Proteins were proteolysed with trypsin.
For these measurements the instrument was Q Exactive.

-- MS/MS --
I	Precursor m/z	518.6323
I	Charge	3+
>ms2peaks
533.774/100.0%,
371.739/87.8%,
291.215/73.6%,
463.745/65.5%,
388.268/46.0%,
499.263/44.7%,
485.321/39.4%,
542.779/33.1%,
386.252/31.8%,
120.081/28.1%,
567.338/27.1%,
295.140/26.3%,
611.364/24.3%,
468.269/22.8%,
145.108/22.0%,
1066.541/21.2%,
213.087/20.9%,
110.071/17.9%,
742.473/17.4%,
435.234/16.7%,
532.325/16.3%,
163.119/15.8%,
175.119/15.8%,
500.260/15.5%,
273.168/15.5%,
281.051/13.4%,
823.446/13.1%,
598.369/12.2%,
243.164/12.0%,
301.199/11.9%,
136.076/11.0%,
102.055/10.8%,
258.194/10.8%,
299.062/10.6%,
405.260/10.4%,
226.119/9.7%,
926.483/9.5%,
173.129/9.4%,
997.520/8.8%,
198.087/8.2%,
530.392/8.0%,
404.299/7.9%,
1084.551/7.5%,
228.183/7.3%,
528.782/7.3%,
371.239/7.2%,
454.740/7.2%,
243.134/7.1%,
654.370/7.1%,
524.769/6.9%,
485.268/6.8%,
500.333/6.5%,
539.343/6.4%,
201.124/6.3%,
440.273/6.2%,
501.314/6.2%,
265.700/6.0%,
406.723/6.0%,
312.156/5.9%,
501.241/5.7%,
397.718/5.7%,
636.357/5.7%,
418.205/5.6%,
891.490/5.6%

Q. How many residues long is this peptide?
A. 11 amino acid residues.

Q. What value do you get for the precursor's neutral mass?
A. 1552.875 Da, where the mass equals 3 times (m/z − 1.00728).

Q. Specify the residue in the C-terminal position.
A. It is lysine (K).

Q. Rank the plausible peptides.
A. (itraq4)-QIPQPDVFPPK(itraq4), 0.90

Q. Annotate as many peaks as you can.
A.
120.081: F immonium
145.108: whole tag
243.164: y(3)++
273.168: b(1)
291.215: y(1)
312.156: int. PDV
371.239: y(2)-NH3
386.252: b(2)
388.268: y(2)
485.321: y(3)
611.364: b(4)
823.446: b(6)

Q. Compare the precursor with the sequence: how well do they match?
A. The calculated m/z is 518.6358, so the error is -6.8 ppm.

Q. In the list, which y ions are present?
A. y1, y2 and y3.

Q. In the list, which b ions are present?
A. b1, b2, b4 and b6.

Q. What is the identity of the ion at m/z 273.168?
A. m/z 273.168 corresponds to b(1), i.e. the first residue (Q), charge 1+.